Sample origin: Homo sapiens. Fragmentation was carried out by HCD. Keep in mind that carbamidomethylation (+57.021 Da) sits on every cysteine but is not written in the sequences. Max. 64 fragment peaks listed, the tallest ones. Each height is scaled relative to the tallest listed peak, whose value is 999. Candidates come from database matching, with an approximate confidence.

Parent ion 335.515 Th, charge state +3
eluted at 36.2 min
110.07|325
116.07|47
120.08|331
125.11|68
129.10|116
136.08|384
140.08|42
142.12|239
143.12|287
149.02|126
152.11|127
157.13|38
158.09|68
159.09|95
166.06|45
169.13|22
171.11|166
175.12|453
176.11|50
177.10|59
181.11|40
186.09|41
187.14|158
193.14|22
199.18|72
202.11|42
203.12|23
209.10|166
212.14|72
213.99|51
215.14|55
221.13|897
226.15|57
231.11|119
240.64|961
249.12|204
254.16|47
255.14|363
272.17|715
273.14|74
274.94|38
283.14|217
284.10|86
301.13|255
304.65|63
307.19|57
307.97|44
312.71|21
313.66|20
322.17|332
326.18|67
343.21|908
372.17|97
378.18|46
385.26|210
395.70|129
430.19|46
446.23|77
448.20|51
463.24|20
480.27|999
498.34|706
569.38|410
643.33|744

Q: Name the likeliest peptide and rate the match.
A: LTFYHAPR 99%

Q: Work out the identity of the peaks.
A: immonium H 110.07 | immonium F 120.08 | immonium Y 136.08 | y1-NH3 158.09 | y1 175.12 | int(HA-CO) 181.11 | a2 187.14 | int(HA) 209.10 | b2 215.14 | int(TF-CO) 221.13 | int(TF-H2O) 231.11 | y4++ 240.64 | int(TF) 249.12 | y2-H2O 254.16 | y2-NH3 255.14 | y2 272.17 | int(YH-CO) 273.14 | int(YH) 301.13 | y5-NH3++ 313.66 | y5++ 322.17 | y3-NH3 326.18 | y3 343.21 | int(YHA) 372.17 | y6++ 395.70 | y7++ 446.23 | int(FYH) 448.20 | y4-NH3 463.24 | y4 480.27 | y5 643.33

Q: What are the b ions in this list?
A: b2.

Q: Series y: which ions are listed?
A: y1, y2, y3, y4, y5, y6 and y7.